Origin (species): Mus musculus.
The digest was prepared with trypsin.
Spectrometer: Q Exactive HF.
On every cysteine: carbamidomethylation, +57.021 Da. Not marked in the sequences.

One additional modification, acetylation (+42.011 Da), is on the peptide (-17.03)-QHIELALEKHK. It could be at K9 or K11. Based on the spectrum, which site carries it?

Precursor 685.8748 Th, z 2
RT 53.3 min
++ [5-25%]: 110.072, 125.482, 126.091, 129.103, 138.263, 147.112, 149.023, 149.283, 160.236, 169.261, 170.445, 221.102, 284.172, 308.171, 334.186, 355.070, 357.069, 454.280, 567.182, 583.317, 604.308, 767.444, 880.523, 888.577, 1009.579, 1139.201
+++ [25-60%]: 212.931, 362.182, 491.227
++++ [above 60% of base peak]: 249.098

(-17.03)-QHIELALEK(+42.01)HK, with K9 as the site. There is a fit between y1 at 147.112 and y2 at 284.172 and K9, and none between y1 at 147.112 and y2 at 284.172 and K11.

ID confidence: very high
Ions assigned: b2 = 249.098 | b4 = 491.227 | b3 = 362.182 | a2 = 221.102 | b5 = 604.308 | y6 = 767.444 | y7 = 880.523 | y8 = 1009.579 | y2 = 284.172 | immonium H = 110.072 | y4 = 583.317 | y3 = 454.280 | a3 = 334.186 | y1 = 147.112 | immonium K(ac)-NH3 = 126.091 | y1-H2O = 129.103 | int. K(+42.01)H = 308.171